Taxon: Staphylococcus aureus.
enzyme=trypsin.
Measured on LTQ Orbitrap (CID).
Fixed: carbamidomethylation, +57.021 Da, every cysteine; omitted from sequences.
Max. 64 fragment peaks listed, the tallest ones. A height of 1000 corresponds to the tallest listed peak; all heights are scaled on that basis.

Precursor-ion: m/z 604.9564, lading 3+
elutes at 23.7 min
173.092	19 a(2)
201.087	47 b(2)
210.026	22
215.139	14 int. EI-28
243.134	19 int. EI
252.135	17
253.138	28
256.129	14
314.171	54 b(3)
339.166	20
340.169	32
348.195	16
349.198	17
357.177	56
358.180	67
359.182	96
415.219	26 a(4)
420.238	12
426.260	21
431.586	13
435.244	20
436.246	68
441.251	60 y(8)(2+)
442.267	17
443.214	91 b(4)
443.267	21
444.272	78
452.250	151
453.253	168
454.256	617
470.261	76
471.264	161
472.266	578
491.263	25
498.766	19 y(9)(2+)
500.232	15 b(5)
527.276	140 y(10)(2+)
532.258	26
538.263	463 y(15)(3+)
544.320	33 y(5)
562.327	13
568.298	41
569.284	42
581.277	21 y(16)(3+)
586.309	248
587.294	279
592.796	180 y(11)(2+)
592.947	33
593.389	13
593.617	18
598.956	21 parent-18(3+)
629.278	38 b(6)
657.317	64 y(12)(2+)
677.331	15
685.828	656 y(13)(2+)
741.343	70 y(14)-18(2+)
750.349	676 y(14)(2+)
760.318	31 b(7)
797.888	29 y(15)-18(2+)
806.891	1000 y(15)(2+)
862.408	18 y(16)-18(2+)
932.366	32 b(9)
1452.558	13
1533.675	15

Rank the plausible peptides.
AEIEGEMGDTHVGLQAR
How sure: very high
Next best: n/a